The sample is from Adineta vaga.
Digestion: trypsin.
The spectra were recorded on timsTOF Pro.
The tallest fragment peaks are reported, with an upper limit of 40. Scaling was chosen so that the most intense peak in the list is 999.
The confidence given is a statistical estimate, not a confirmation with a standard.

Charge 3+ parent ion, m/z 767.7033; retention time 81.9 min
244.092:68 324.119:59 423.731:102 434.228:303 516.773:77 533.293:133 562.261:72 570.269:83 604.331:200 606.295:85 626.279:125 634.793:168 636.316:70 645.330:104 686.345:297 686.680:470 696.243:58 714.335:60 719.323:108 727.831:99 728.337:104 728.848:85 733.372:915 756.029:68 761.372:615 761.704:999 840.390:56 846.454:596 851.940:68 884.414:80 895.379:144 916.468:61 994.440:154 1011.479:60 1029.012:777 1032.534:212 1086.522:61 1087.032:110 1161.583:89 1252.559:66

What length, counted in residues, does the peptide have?
20 amino acid residues.

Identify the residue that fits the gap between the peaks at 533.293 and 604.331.
The gap amounts to 71.038; the matching residue is alanine (A) at residue mass 71.037.

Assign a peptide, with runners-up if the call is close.
#1 QDPEQQKASQEWIEAVTGEK - 99%

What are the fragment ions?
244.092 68 b2
324.119 59 b3-NH3
423.731 102 y8++
434.228 303 y4
516.773 77 y9++
533.293 133 y5
562.261 72 b10-NH3++
570.269 83 unassigned
604.331 200 y6
606.295 85 unassigned
626.279 125 b11-H2O++
634.793 168 unassigned
636.316 70 y11-H2O++
645.330 104 y11++
686.345 297 unassigned
686.680 470 y18+++
696.243 58 unassigned
714.335 60 unassigned
719.323 108 b12-H2O++
727.831 99 unassigned
728.337 104 b12++
728.848 85 unassigned
733.372 915 y7
756.029 68 unassigned
761.372 615 unassigned
761.704 999 prec-H2O+++
840.390 56 b14-H2O++
846.454 596 y8
851.940 68 unassigned
884.414 80 unassigned
895.379 144 unassigned
916.468 61 y16++
994.440 154 b9-H2O
1011.479 60 unassigned
1029.012 777 unassigned
1032.534 212 y9
1086.522 61 unassigned
1087.032 110 y19++
1161.583 89 y10
1252.559 66 b11-NH3